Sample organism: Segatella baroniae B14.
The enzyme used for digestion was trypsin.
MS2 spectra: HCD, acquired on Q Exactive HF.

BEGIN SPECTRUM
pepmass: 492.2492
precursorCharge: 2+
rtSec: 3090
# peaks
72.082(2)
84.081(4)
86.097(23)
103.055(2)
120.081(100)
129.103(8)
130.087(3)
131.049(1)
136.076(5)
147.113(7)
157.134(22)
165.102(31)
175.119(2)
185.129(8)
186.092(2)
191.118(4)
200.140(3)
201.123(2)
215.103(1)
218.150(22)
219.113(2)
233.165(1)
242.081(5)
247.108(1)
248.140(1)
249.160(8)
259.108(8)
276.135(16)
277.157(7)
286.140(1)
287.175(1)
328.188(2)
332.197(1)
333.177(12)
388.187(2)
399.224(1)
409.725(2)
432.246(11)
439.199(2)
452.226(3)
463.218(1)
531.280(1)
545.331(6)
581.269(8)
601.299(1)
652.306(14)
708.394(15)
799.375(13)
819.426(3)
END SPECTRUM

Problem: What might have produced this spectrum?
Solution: ALFAENYR
Reliability: 0.99

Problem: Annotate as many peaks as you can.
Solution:
175.119: y1
452.226: y3
581.269: y4
652.306: y5
799.375: y6
185.129: b2
332.197: b3
157.134: a2
191.118: internal-FA-CO
219.113: internal-FA
86.097: immonium L/I
120.081: immonium F
136.076: immonium Y
Probably co-isolated: FQYIVDAK (2+, m/z 492.27): y1 147.113, y2 218.150, b2 276.135, y3 333.177, y4 432.246, b3 439.199, y5 545.331, y6 708.394